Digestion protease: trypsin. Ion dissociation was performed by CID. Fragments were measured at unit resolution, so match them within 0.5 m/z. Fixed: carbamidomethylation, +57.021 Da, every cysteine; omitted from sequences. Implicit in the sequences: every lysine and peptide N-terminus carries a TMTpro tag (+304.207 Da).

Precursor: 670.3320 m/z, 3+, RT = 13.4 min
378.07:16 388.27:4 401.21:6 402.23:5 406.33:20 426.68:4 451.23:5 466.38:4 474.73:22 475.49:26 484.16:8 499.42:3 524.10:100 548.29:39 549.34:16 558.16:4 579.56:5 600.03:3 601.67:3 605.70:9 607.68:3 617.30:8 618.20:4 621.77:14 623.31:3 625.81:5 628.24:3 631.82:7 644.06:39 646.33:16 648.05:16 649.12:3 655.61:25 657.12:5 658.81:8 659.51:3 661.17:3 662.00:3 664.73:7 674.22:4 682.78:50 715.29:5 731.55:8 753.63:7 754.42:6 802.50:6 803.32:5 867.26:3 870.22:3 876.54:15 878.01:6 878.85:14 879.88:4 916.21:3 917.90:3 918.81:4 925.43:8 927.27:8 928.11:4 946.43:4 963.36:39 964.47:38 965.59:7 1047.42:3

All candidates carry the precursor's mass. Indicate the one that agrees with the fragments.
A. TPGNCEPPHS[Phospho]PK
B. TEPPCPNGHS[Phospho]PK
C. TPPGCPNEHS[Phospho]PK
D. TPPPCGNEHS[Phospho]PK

Best fit: A

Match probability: 99%
Fragment assignments: 378.07 a1 or y4-H3PO4^2, 406.33 b1, 451.23 y1, 474.73 y6-H3PO4^2, 524.10 y6^2, 548.29 y2, 549.34 y2 M+1, 617.30 y3-H3PO4, 618.20 y3-H3PO4 M+1, 646.33 a4, 648.05 b9^2, 674.22 b4, 682.78 b10-H3PO4^2, 715.29 y3, 802.50 y11^2, 963.36 b6